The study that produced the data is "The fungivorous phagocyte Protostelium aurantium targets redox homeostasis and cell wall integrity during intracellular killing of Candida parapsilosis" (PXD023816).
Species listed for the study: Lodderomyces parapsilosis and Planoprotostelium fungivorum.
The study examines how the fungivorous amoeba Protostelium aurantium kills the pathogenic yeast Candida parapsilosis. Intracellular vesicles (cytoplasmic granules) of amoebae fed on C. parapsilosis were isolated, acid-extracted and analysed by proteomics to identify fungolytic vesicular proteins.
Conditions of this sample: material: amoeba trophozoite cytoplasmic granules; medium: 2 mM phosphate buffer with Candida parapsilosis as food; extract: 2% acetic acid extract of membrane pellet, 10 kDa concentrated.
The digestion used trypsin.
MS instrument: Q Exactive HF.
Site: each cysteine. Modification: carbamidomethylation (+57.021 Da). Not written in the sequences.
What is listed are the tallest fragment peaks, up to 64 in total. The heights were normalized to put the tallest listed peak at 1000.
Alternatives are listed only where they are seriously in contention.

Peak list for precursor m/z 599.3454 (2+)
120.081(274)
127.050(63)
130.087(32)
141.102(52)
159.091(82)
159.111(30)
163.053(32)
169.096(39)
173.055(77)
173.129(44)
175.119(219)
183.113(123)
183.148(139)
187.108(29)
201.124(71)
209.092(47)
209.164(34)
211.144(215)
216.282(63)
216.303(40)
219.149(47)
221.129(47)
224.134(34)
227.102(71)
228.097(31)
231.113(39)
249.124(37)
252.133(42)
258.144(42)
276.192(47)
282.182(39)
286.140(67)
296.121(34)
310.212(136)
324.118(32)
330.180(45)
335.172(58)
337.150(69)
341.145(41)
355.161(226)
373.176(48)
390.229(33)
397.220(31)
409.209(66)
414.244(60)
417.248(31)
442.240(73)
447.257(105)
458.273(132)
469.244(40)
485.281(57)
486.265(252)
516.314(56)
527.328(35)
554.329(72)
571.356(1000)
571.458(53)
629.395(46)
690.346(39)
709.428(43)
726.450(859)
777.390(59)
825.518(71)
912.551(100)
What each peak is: 175.119 [y1 +R], 417.248 [y3 +IE], 516.314 [y4 +V], 629.395 [y5 +L], 726.450 [y6 +P], 825.518 [y7 +V], 912.551 [y8 +S], 173.055 [b2 +GD], 286.140 [b3 +L], 373.176 [b4 +S], 709.428 [y6-NH3], 355.161 [b4-H2O], 258.144 [a3], 310.212 [int VPL]
Candidate: GDLSVPLVIER [99%]
Monoisotopic mass: 1196.6765 Da
Error: -0.2 ppm
Bond coverage: 8 of 10
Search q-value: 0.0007
Species: Planoprotostelium fungivorum
Neutral mass: 1196.676 Da